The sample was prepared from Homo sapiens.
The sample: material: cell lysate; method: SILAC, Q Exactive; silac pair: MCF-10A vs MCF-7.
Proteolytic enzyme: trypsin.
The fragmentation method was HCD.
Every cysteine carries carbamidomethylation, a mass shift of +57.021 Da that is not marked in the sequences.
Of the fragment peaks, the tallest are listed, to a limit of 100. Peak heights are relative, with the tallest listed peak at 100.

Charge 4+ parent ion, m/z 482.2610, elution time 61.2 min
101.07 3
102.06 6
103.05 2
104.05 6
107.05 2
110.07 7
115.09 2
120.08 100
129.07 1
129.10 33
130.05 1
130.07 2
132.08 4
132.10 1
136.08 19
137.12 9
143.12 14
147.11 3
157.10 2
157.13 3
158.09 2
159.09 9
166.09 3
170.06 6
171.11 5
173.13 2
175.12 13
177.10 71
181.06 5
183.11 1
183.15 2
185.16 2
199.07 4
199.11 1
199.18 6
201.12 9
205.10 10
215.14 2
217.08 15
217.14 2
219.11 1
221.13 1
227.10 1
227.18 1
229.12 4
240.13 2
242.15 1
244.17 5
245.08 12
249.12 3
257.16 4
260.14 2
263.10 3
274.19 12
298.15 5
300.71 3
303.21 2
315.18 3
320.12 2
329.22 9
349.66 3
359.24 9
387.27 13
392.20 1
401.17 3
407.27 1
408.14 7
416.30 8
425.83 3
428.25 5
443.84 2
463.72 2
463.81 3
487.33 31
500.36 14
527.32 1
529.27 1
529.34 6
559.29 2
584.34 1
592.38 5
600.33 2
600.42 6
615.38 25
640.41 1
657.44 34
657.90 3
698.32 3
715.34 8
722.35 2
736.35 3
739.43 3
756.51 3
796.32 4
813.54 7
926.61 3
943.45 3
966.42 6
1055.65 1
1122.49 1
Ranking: {"GFDEYMKELGVGIALRK": "99%"}
Modified residues: none
Formula: C87H140N22O25S
Share of listed intensity explained: 63%
Protein match: Fatty acid-binding protein 5 (FABP5, Q01469)
Position in protein: 18-34
Species: Homo sapiens
Neutral mass: 1925.015 Da
Order not fixed by the main ion series: G1-F2
Peak identities:
102.06: imm(E)
104.05: imm(M)
120.08: imm(F)
129.10: y1-18
136.08: imm(Y)
143.12: int LG-28
147.11: y1
157.10: int GV
171.11: int LG
177.10: a2
205.10: b2
217.08: int DE-28
242.15: int GIA
244.17: y4^2+
245.08: int DE
260.14: int MK
263.10: int FD
300.71: y5^2+
303.21: y2
320.12: b3
329.22: y6^2+
407.27: y8^2+
408.14: int DEY
416.30: y3
428.25: int KELG
463.81: y9^2+
487.33: y4
592.38: y11^2+
600.42: y5
640.41: y6-17
657.44: y6
657.90: y12^2+
739.43: y13^2+
756.51: y7
813.54: y8
926.61: y9
1055.65: y10